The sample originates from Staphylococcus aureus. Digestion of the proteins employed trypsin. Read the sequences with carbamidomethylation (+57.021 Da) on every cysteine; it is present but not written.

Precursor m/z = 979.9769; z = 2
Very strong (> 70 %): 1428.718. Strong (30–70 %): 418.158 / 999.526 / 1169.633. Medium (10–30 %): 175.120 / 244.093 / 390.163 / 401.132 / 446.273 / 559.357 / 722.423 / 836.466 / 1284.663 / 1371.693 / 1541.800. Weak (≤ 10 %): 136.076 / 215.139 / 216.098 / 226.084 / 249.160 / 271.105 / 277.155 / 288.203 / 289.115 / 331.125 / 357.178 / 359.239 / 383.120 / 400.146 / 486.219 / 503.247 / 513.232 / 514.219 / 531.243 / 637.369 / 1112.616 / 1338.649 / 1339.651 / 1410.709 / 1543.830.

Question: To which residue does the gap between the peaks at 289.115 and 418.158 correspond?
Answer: The peaks are 129.043 apart, matching glutamate (E) with residue mass 129.043.

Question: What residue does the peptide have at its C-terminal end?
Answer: Arginine, i.e. R.

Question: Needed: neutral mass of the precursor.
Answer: 1957.939 Da, from (m/z − 1.00728) × 2.

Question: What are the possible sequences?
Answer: SSNEIGSDGLYNYISAIR
Confidence in the match: 99%

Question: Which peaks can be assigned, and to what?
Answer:
136.08,imm(Y)
175.12,y1
216.10,NE-CO internal
226.08,NE-H2O internal
244.09,NE internal
249.16,LY-CO internal
271.11,b3-H2O
277.16,LY internal
288.20,y2
289.12,b3
331.13,SNE internal
357.18,NEI internal
359.24,y3
390.16,a4
400.15,b4-H2O
401.13,b4-NH3
418.16,b4
446.27,y4
503.25,a5
513.23,b5-H2O
514.22,b5-NH3
531.24,b5
559.36,y5
722.42,y6
836.47,y7
999.53,y8
1112.62,y9
1169.63,y10
1284.66,y11
1371.69,y12
1410.71,y13-H2O
1428.72,y13
1541.80,y14

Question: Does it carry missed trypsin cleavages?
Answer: Missed cleavages: none.

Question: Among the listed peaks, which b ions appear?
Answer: b3, b4 and b5.